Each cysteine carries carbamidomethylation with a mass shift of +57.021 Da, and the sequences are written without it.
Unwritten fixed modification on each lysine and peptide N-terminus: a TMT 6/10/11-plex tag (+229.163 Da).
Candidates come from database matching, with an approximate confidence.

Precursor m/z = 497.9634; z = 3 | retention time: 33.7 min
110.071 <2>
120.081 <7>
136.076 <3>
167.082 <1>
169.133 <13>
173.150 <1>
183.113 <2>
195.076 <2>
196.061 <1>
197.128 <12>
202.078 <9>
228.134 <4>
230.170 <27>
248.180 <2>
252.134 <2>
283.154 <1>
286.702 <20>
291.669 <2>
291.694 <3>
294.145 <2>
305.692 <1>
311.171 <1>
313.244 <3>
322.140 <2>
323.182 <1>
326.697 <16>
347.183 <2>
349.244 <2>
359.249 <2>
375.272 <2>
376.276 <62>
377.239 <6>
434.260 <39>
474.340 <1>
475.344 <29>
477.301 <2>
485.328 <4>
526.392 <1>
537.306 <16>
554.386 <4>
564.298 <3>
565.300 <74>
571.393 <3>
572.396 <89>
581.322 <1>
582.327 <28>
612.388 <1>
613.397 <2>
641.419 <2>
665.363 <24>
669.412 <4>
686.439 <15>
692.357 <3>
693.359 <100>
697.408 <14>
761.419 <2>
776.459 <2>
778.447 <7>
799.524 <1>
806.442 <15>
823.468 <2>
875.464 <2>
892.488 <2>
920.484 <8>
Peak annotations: y1 +K = 376.276; y2 +V = 475.344; y3 +P = 572.396; y3(2+) = 286.702; y4 +N = 686.439; y5 +I = 799.524; b1 +F = 377.239; b2 +G = 434.260; b3 +M = 565.300; b4 +Q = 693.359; b5 +I = 806.442; b6 +N = 920.484; y1-NH3 = 359.249; y3-H2O = 554.386; y4-NH3 = 669.412; a1 = 349.244; a3 = 537.306; a4 = 665.363; a5 = 778.447; a6 = 892.488; int PV-CO = 169.133; int PV = 197.128; int IN = 228.134; int NPV = 311.171; immonium F = 120.081; cleaved tag = 230.170
Candidate sequences: {"FGMQINPVK": "near certain"}
Molecular formula: C63[13C]8H116N14[15N]2O16S | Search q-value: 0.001 | From protein: MBL fold metallo-hydrolase (EU348_06010, A0A411DK82) | Protein positions: 100-108 | Precursor neutral mass: 1490.868 Da | Residues whose order the peaks leave open: none

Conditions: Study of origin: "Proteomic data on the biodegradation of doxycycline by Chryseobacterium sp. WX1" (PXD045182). The sample derives from Chryseobacterium sp. P567. Recorded for this sample: strain: WX1; material: cells; time: 24 h; medium: doxycycline degradation medium. Digest: trypsin. Acquired on Orbitrap Exploris 480 with HCD.